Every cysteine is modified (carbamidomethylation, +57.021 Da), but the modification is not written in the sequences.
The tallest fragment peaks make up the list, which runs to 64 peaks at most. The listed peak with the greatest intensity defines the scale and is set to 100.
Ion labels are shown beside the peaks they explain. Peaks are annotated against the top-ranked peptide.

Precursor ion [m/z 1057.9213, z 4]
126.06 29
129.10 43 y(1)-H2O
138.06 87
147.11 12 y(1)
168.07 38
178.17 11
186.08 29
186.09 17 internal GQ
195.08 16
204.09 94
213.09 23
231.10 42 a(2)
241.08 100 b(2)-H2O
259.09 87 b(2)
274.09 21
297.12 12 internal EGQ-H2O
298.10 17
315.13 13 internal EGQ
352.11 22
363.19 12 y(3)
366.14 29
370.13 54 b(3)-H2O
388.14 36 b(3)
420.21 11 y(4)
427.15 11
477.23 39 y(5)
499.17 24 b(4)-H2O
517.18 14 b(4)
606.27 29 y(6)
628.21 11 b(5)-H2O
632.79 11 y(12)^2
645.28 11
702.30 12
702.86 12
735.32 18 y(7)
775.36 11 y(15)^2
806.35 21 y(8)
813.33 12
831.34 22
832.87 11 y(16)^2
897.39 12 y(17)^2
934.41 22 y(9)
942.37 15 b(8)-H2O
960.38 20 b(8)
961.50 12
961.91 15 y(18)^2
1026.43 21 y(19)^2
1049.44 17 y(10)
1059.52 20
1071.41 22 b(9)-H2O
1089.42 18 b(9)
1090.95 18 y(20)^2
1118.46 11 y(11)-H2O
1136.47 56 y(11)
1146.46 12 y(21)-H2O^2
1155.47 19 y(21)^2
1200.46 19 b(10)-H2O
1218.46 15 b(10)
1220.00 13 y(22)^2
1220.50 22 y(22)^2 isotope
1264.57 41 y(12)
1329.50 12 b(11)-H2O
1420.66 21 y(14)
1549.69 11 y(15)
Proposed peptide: EEEEEGEKEEEEEGQEEEEEEDEGVKSDQAEEGGSEK
Match probability: 0.95
PTMs: none; Formula: C165H250N42O88; Mass error: +4.3 ppm; Matched intensity: 67%; Protein match: Neurofilament medium polypeptide (Nefm, P08553); Residues: 511-547; Observed mass: 4227.656 Da

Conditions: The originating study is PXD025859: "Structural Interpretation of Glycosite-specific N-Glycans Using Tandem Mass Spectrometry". Recorded for this sample: organism: Mus musculus; material: brain; treatment: untreated; extract: MAX glycopeptide enrichment. Cleaved with trypsin. Acquisition details: instrument Orbitrap Fusion Lumos, fragmentation HCD.